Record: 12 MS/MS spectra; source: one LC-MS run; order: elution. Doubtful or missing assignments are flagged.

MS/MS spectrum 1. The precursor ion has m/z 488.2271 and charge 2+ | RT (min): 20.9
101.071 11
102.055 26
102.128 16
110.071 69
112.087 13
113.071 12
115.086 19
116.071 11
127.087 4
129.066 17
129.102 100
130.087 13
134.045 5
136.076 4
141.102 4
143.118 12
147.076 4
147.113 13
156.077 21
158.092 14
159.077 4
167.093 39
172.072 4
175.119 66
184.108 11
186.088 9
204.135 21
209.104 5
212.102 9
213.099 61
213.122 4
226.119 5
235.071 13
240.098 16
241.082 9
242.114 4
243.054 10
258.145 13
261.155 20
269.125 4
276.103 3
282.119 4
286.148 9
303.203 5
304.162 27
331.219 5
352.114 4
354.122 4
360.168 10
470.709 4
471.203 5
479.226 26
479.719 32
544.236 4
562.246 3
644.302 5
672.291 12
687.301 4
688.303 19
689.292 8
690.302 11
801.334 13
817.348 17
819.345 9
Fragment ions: imm(Q) = 101.071; imm(E) = 102.055; imm(R-NH3) = 112.087; y1-NH3 = 158.092; y1 = 175.119; b2-NH3 = 269.125; b2 = 286.148; y2 = 304.162; p-H2O++ = 479.226; p-NH3++ = 479.719; y4-H2O = 544.236; y4 = 562.246; a5 = 644.302; b5 = 672.291; y5 = 690.302; b6 = 801.334; y6 = 819.345
Leading candidate: REQEEER 80%

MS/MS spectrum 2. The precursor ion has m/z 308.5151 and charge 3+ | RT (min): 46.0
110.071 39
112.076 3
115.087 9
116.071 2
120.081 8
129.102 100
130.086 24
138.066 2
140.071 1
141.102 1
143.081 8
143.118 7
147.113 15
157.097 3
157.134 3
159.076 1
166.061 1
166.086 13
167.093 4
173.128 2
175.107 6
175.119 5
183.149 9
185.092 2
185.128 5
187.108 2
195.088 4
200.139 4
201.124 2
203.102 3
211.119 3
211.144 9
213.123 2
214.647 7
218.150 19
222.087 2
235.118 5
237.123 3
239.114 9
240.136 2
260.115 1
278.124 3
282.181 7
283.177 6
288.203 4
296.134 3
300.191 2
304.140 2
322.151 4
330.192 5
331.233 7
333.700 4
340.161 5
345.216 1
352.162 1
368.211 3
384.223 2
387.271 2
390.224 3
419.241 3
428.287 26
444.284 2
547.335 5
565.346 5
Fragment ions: imm(H) = 110.071; a1 = 129.102; y1-NH3 = 130.086; y1 = 147.113; b1 = 157.097; LA-CO internal = 157.134; TT-CO internal = 175.107; PL-CO internal = 183.149; TT-H2O internal = 185.092; LA internal = 185.128; y2-H2O = 200.139; y2-NH3 = 201.124; TT internal = 203.102; TH-CO internal = 211.119; PL internal = 211.144; y4++ = 214.647; y2 = 218.150; HP internal = 235.118; TH internal = 239.114; b2-H2O = 240.136; PLA internal = 282.181; y5++ = 283.177; TTH-H2O internal = 322.151; y3 = 331.233; y6++ = 333.700; TTH internal = 340.161; y7++ = 384.223; HPLA internal = 419.241; y4 = 428.287; y5 = 565.346
Leading candidate: (cam)-VTTHPLAK 90%
PTMs: carbamidomethylation on the N-terminus; Chemical formula: C41H70N12O12; Intensity explained: 74%; Cleavages seen: 7 of 7; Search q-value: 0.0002; Taxon: Homo sapiens

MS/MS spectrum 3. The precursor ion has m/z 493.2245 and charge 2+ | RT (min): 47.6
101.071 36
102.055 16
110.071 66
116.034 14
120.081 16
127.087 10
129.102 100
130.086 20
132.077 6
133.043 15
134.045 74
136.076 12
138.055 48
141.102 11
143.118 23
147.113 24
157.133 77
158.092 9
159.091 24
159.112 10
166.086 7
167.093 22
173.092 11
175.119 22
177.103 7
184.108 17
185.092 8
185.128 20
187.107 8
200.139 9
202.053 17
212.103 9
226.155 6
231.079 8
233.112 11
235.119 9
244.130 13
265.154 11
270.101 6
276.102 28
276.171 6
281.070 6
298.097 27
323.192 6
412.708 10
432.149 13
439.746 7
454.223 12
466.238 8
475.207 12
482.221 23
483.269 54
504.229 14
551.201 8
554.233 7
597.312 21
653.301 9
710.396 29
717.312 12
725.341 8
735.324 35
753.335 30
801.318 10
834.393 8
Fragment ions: imm(H) = 110.071; y1-H2O = 116.034; imm(C(cam)) = 133.043; y1 = 134.045; a2 = 157.133; b2 = 185.128; y2 = 233.112; a4 = 454.223; b4 = 482.221; y5 = 504.229; a7 = 725.341; b7-H2O = 735.324; b7 = 753.335; y7 = 801.318; b8-H2O = 834.393
Leading candidate: ALC(cam)HPSSVD 95%
PTMs: carbamidomethylation on C3; Chemical formula: C40H64N12O15S; Intensity explained: 34%; Cleavages seen: 4 of 8; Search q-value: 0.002; Taxon: Homo sapiens; Specificity: one end was not made by the enzyme

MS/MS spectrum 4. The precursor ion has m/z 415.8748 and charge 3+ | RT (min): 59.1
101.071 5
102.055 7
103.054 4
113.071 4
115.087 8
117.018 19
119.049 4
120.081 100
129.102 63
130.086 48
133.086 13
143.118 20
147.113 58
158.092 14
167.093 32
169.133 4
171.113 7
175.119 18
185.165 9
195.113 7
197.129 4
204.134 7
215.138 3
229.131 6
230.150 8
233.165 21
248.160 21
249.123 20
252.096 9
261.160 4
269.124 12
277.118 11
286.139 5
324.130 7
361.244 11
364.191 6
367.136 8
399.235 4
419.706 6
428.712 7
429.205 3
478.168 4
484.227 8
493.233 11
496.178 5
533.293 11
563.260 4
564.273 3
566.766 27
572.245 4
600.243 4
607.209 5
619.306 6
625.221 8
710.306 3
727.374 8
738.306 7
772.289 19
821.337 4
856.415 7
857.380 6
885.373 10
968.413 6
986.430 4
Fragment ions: imm(E) = 102.055; imm(F) = 120.081; y1-H2O = 129.102; y1-NH3 = 130.086; y1 = 147.113; LT-H2O internal = 197.129; LT internal = 215.138; y2-H2O = 230.150; a2 = 233.165; y2 = 248.160; FE-CO internal = 249.123; b2 = 261.160; FE internal = 277.118; GDL internal = 286.139; EH(cam) internal = 324.130; y3 = 361.244; y6++ = 364.191; H(cam)GD internal = 367.136; y7-H2O++ = 419.706; y7++ = 428.712; y8-H2O++ = 484.227; y8++ = 493.233; EH(cam)GD internal = 496.178; y5 = 533.293; y9++ = 566.766; FEEH(cam) internal = 600.243; y6 = 727.374; y7 = 856.415; a7 = 857.380; b7 = 885.373
Leading candidate: IFEEH(cam)GDLTK 70%

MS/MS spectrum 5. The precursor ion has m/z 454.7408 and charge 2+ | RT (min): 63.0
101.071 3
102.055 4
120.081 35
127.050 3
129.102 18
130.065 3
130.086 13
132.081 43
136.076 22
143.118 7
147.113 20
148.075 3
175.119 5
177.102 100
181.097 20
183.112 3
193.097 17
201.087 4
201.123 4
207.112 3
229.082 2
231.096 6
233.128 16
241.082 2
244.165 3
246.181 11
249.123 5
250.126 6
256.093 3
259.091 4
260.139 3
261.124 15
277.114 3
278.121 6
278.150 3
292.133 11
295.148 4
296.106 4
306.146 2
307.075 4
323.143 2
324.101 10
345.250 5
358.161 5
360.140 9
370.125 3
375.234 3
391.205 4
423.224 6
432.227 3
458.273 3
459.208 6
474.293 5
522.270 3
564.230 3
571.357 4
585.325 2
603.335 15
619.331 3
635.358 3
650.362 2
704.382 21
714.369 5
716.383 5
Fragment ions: imm(E) = 102.055; imm(F) = 120.081; y1-H2O = 129.102; y1-NH3 = 130.086; y1 = 147.113; a1 = 177.102; TE internal = 231.096; EE-H2O internal = 241.082; y2 = 246.181; EE internal = 259.091; a2 = 278.150; b2 = 306.146; y3 = 345.250; EEV internal = 358.161; TEE internal = 360.140; TEEV internal = 459.208; y4 = 474.293; b4 = 564.230; y5-H2O = 585.325; y5 = 603.335; y6 = 704.382
Leading candidate: (cam)-FTEEVVK 85%
PTMs: carbamidomethylation on the N-terminus; Chemical formula: C41H65N9O14; Intensity explained: 50%; Cleavages seen: 6 of 6; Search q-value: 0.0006; Taxon: Homo sapiens

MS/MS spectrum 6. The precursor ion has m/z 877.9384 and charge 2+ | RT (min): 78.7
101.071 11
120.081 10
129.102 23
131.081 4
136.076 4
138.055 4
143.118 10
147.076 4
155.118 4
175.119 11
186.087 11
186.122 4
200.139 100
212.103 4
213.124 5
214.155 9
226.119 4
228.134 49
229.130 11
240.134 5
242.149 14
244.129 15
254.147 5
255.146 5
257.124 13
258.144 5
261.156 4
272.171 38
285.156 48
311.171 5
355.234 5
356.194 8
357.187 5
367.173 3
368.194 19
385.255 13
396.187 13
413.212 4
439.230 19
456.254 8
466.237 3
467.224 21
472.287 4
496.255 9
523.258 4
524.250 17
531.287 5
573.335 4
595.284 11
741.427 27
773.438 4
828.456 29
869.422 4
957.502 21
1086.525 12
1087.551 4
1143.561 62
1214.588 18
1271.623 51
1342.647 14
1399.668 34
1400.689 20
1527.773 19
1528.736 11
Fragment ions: no assignments
Leading candidate: none found

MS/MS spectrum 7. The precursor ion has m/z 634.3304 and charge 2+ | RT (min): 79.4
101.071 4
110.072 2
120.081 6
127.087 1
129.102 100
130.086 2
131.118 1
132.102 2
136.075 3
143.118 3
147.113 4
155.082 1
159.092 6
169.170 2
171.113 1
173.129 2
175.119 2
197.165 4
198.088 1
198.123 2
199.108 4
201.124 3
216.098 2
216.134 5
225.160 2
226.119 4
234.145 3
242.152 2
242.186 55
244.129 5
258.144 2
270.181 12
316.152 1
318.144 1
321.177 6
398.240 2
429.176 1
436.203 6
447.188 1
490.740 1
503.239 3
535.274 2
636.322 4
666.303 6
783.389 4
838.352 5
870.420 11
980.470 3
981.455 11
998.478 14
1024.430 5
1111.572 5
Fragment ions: imm(Q) = 101.071; imm(F) = 120.081; a1 = 129.102; y1-NH3 = 130.086; y1 = 147.113; TV-CO internal = 173.129; QS-H2O internal = 198.088; TV internal = 201.124; QS internal = 216.098; y2-H2O = 216.134; y2 = 234.145; LQ internal = 242.152; a2 = 242.186; b2 = 270.181; TVD internal = 316.152; y3 = 321.177; b3 = 398.240; y4 = 436.203; y9-H2O++ = 490.740; y5 = 535.274; y6 = 636.322; y7 = 783.389; y8 = 870.420; y9-H2O = 980.470; y9-NH3 = 981.455; y9 = 998.478; y10 = 1111.572
Leading candidate: (cam)-VLQSFTVDSSK 85%
PTMs: carbamidomethylation on the N-terminus; Chemical formula: C55H90N14O20; Intensity explained: 80%; Cleavages seen: 10 of 10; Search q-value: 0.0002; Taxon: Homo sapiens

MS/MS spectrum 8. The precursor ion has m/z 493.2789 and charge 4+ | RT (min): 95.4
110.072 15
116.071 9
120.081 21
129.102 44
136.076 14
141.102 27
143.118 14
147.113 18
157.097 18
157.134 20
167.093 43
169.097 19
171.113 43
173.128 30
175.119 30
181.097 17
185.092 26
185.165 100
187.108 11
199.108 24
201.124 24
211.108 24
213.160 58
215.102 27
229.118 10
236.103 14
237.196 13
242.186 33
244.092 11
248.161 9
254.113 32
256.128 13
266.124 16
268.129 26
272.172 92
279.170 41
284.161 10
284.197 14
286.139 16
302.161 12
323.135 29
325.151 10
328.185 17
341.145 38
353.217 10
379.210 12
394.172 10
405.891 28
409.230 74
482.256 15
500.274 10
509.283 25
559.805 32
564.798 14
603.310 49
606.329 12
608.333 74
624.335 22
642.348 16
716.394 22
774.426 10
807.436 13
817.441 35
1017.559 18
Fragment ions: imm(H) = 110.072; AP-CO internal = 141.102; PS-CO internal = 157.097; AP internal = 169.097; PT-CO internal = 171.113; SL-CO internal = 173.128; y1 = 175.119; PT-H2O internal = 181.097; PS internal = 185.092; a2 = 185.165; PT internal = 199.108; SL internal = 201.124; b2 = 213.160; APS internal = 256.128; PTS-H2O internal = 268.129; y2 = 272.172; b3 = 284.197; PTS internal = 286.139; y4++ = 302.161; y10+++ = 405.891; y3 = 409.230; y8-H2O++ = 500.274; y8++ = 509.283; y9++ = 559.805; y4 = 603.310; y10++ = 608.333; b7 = 642.348; y5 = 716.394; y6 = 817.441; y8 = 1017.559
Leading candidate: VIAPSSSLPTSLTIH(cam)HPR 35% or VIAPSSSLPTSLTIHH(cam)PR 5%
The fragments leave the site open.

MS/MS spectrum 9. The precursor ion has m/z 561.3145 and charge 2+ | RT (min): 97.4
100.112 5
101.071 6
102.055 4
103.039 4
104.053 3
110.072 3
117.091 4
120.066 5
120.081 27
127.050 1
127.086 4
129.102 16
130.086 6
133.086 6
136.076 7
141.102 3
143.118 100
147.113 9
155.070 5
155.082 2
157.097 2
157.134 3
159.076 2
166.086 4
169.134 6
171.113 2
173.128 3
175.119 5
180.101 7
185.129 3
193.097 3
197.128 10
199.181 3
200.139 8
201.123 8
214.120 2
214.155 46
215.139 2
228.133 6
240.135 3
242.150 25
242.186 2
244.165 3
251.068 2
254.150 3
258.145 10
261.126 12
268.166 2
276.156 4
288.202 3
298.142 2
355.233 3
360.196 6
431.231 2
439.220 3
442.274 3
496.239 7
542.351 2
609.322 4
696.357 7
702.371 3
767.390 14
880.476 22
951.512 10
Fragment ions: imm(E) = 102.055; y1-H2O = 129.102; y1-NH3 = 130.086; imm(Y) = 136.076; a1 = 143.118; y1 = 147.113; AL-CO internal = 157.134; AS internal = 159.076; b1 = 171.113; SL-CO internal = 173.128; AL internal = 185.129; SL internal = 201.123; a2 = 214.155; b2 = 242.150; y2-H2O = 258.145; y2 = 276.156; b3 = 355.233; y3 = 439.220; y4 = 496.239; y5 = 609.322; y6 = 696.357; y7 = 767.390; y8 = 880.476; y9 = 951.512
Leading candidate: (cam)-LALASLGYEK 85%
PTMs: carbamidomethylation on the N-terminus; Chemical formula: C51H84N12O16; Intensity explained: 63%; Cleavages seen: 9 of 9; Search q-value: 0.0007; Taxon: Homo sapiens

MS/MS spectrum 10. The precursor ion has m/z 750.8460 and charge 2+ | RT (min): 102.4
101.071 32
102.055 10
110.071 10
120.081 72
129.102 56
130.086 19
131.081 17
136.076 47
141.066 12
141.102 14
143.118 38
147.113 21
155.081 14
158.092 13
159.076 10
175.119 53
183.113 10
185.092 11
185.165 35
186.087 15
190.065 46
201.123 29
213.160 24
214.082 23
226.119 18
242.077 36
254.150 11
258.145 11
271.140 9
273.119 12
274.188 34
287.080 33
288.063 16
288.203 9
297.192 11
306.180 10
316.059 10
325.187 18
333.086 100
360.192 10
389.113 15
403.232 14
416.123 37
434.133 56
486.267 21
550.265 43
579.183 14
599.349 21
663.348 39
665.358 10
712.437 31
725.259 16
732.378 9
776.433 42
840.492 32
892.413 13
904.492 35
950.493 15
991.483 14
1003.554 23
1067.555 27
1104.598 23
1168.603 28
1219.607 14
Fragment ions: imm(Q) = 101.071; imm(E) = 102.055; imm(Y) = 136.076; y1-NH3 = 158.092; y1 = 175.119; a1 = 190.065; y2 = 274.188; b2 = 333.086; y3 = 403.232; b3-H2O = 416.123; b3 = 434.133; y4-CH4SO = 486.267; y4 = 550.265; b4-H2O = 579.183; y5-CH4SO = 599.349; y5 = 663.348; y6-CH4SO = 712.437; b5 = 725.259; y6 = 776.433; y7-CH4SO = 840.492; y7 = 904.492; y8-CH4SO = 1003.554; y8 = 1067.555; y9-CH4SO = 1104.598; y9 = 1168.603
Leading candidate: (cam)-C(cam)DTYQLIM(ox)EVR 70%

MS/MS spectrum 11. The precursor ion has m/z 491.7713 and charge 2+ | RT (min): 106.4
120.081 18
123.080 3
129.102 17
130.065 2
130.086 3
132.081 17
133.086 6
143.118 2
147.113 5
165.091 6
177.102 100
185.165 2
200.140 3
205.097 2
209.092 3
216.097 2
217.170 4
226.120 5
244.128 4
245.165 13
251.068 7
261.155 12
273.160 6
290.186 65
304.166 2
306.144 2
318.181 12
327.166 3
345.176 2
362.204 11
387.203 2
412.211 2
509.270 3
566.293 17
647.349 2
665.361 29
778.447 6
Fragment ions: imm(F) = 120.081; y1-H2O = 129.102; y1-NH3 = 130.086; y1 = 147.113; a1 = 177.102; b1 = 205.097; TN internal = 216.097; y2-NH3 = 244.128; y2 = 261.155; a2 = 290.186; VGF internal = 304.166; GFT internal = 306.144; b2 = 318.181; y3-NH3 = 345.176; y3 = 362.204; y4 = 509.270; y5 = 566.293; y6-H2O = 647.349; y6 = 665.361; y7 = 778.447
Leading candidate: (cam)-FLVGFTNK 90%
PTMs: carbamidomethylation on the N-terminus; Chemical formula: C47H71N11O12; Intensity explained: 78%; Cleavages seen: 7 of 7; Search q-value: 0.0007; Taxon: Homo sapiens

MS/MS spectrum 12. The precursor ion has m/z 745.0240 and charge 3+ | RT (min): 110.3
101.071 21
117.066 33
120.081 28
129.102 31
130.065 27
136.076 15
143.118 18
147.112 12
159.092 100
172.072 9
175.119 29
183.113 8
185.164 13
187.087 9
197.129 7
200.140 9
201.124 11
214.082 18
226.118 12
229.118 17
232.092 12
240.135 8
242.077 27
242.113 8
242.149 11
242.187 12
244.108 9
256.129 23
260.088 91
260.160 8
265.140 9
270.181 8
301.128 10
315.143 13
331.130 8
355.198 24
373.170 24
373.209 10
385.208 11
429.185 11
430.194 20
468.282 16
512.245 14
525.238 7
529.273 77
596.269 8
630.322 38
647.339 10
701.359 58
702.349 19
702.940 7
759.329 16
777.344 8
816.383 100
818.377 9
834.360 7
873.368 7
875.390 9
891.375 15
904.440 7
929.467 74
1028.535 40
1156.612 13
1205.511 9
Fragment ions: imm(Q) = 101.071; a1 = 117.066; imm(Y) = 136.076; imm(W) = 159.092; y1 = 175.119; DL-CO internal = 201.124; PQ internal = 226.118; DL internal = 229.118; a2 = 232.092; b2-H2O = 242.077; GPS internal = 242.113; GW internal = 244.108; b2 = 260.088; y4++ = 265.140; GGW internal = 301.128; WQ internal = 315.143; LGPS internal = 355.198; b3 = 373.170; GGWQ internal = 429.185; b4 = 430.194; y4-NH3 = 512.245; y4 = 529.273; b6-H2O = 596.269; y5 = 630.322; y6 = 701.359; b7-H2O = 759.329; b7 = 777.344; y7 = 816.383; b8 = 834.360; b9-H2O = 873.368; b9 = 891.375; y8 = 929.467; y9 = 1028.535; y10 = 1156.612; b11 = 1205.511
Leading candidate: (cam)-SDLGPSYGGWQVLDATPQER 75%

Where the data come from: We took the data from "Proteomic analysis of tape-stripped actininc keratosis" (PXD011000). Species of origin: Homo sapiens. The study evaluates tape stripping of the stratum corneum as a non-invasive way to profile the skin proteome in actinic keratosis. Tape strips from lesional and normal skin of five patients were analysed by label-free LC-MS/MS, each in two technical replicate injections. Recorded for this sample: material: skin stratum corneum (tape strip); clinical group: actinic keratosis lesion. The digest was prepared with trypsin. The peptide ions were fragmented by HCD; the mass spectrometer was Q Exactive.